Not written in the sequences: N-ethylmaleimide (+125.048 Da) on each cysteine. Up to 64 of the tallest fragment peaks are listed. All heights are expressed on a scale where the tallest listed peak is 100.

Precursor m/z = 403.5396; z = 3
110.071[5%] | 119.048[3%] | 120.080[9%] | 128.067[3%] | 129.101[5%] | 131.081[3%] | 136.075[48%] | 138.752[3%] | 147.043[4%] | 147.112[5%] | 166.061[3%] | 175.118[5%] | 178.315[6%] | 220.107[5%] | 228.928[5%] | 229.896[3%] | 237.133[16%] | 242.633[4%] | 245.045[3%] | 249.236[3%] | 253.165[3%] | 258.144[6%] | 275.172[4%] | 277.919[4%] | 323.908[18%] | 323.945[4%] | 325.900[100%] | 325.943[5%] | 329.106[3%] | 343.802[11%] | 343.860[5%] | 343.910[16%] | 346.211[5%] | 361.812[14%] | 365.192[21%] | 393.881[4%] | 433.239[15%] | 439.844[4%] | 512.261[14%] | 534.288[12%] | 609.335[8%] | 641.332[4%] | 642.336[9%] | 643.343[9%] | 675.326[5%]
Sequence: VHQFYTSAQK
Chance of being right: 0.99
Alternatives: none in contention
Elemental formula: C55H81N15O16; Calculated monoisotopic mass: 1207.5986 Da; Observed mass: 1207.597 Da; Order not fixed by the main ion series: V1-H2
Explained peaks: y1 at 147.112 | y2 at 275.172 | y3 at 346.211 | y4 at 433.239 | y5 at 534.288 | b2 at 237.133 | b3 at 365.192 | b4 at 512.261 | b5 at 675.326 | y1-H2O at 129.101 | y2-NH3 at 258.144 | immonium H at 110.071 | immonium F at 120.080 | immonium Y at 136.075

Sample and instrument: The study covers Yarrowia lipolytica and Rhodotorula toruloides. The digest was prepared with trypsin. For these spectra the fragmentation method was HCD.